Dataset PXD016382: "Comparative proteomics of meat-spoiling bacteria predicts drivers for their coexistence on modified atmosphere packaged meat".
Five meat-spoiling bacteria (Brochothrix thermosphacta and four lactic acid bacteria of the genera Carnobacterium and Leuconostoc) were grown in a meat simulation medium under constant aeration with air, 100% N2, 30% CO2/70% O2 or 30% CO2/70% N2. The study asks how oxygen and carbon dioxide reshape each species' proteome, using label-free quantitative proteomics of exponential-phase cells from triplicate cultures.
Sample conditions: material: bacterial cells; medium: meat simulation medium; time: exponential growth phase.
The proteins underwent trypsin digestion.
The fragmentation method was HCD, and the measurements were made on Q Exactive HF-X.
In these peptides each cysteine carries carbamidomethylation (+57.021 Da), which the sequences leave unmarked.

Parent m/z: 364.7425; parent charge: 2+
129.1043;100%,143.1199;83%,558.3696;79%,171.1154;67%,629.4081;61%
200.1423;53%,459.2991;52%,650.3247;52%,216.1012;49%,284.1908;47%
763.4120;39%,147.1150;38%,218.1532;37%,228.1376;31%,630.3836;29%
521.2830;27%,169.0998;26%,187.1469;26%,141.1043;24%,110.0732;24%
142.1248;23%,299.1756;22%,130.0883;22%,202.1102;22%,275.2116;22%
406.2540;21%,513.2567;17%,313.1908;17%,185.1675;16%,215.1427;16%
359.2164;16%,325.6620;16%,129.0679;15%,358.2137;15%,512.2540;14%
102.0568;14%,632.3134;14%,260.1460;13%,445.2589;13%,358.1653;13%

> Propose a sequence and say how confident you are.
VAVGAIAK
How sure: 0.99
Alternatives: none in contention

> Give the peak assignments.
- 129.1043: y1-H2O
- 130.0883: y1-NH3
- 143.1199: a2
- 147.1150: y1
- 171.1154: b2
- 200.1423: y2-H2O
- 218.1532: y2
- 228.1376: internal AVG
- 299.1756: internal AVGA
- 313.1908: internal GAIA
- 459.2991: y5
- 558.3696: y6
- 629.4081: y7